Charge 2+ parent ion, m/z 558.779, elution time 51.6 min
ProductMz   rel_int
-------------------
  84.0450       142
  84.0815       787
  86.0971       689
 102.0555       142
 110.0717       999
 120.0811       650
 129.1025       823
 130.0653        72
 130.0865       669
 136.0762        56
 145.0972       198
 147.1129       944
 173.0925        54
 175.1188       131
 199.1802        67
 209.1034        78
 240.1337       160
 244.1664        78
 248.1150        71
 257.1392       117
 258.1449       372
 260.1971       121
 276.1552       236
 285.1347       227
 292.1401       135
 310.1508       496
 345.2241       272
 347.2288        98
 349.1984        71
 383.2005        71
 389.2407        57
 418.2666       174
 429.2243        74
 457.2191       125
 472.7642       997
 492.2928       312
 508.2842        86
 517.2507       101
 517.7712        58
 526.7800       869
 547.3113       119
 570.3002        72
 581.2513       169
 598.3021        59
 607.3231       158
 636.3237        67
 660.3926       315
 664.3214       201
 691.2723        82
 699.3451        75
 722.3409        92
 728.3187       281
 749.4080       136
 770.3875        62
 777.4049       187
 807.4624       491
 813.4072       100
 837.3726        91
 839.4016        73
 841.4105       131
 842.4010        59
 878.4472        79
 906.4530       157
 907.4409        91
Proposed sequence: RM(+15.99)YNFLEK (99%)
Mods: oxidation on M2
Formula: C50H77N13O14S
Cleavages seen: 5 of 7
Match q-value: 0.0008
Protein match: Large ribosomal subunit protein uL5 (rplE, P56033)
Residues whose order the peaks leave open: R1-M2, Y3-N4
Peak labels:
ion	m/z
imm E-H2O	84.0450
imm K-NH3	84.0815
imm L/I	86.0971
imm E	102.0555
imm F	120.0811
y1-H2O	129.1025
y1-NH3	130.0865
imm Y	136.0762
y1	147.1129
y2-H2O	258.1449
y2	276.1552
y3	389.2407
b4-CH4SO	517.2507
precursor-CH4SO++	526.7800
b4	581.2513
b5-CH4SO	664.3214
b5	728.3187
b6-CH4SO	777.4049
y6	813.4072
b6	841.4105
b7-CH4SO	906.4530
Likely interfering peptide: TAHFIEASLK/2 at m/z 558.81, with b2 173.0925, y2 260.1971, b3 310.1508, y3 347.2288, y4 418.2666, b4 457.2191, y5 547.3113, b5 570.3002, y6 660.3926, b6 699.3451, b7 770.3875, y7 807.4624

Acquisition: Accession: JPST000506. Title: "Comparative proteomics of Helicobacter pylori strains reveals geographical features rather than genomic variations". Sample details: organism: Helicobacter pylori. The protease here was trypsin.